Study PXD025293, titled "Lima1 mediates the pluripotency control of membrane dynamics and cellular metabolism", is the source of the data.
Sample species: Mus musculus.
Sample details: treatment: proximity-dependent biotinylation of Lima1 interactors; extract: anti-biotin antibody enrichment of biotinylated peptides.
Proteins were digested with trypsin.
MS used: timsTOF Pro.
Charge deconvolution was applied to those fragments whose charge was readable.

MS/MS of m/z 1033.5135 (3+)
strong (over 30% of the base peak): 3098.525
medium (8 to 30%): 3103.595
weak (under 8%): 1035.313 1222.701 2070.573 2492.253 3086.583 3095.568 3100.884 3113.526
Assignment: GATYDVTDSC[Carbamidomethyl]ITHQIVDRPGQQTPIIGR
Certainty: tentative, 60%
Other candidates: C[Carbamidomethyl]APLFSGTEHC[Carbamidomethyl]TSLIDSTLQTIYRLSK (doubtful, 15%)
The evidence is split between these peptides.
Marked peaks for the leading candidate: y11 1222.70 | y22 2492.25 | prec 3098.53